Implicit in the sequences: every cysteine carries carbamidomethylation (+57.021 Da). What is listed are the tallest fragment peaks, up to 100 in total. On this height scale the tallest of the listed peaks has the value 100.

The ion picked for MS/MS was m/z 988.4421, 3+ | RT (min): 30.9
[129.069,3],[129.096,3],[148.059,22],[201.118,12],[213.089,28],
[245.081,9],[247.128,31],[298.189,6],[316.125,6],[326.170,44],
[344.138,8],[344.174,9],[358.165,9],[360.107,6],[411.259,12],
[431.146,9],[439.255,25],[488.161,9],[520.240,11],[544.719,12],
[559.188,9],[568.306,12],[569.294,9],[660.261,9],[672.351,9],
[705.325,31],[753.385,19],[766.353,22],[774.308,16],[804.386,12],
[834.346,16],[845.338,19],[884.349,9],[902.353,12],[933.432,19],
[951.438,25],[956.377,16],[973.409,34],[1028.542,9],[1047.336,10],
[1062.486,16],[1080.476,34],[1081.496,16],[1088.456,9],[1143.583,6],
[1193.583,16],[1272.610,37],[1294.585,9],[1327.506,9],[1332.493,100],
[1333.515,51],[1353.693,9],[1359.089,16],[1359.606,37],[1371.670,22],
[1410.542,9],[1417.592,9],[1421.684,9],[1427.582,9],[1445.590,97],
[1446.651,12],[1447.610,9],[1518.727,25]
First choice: TPSMGGENAGADEDIPDLIEGQKFDEVE
Certainty: near certain, 98%
Elemental formula: C124H191N31O51S; Theoretical neutral mass: 2962.3026 Da; Error: +0.6 ppm; Cleavages seen: 15 of 27; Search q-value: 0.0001; Precursor neutral mass: 2962.304 Da; Stretches of unproven order: T1-E7, D12-D14, D17-L18, G21-Q22, K23-D25
Ions assigned: 148.06 [y1]; 247.13 [y2]; 766.35 [y6]; 951.44 [y8]; 1080.48 [y9]; 1193.58 [y10]; 1421.68 [y12]; 1518.73 [y13]; 660.26 [b7]; 774.31 [b8]; 845.34 [b9]; 902.35 [b10]; 973.41 [b11]; 1332.49 [b14]; 1445.59 [b15]; 1294.59 [b25^2]; 1359.09 [b26^2]; 358.17 [y3-H2O]; 933.43 [y8-H2O]; 1062.49 [y9-H2O]; 884.35 [b10-H2O]; 956.38 [b11-NH3]; 1427.58 [b15-H2O]; 1417.59 [a15]; 326.17 [internal-DIP]; 439.26 [internal-IPDL]; 520.24 [internal-KFDE]

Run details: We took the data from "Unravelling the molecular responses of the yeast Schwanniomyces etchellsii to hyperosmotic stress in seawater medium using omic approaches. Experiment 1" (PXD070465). Recorded for this sample: organism: Schwanniomyces etchellsii; strain: CECT 11406; material: yeast cells. Enzymatic digestion was performed using trypsin. Run on TripleTOF 6600+.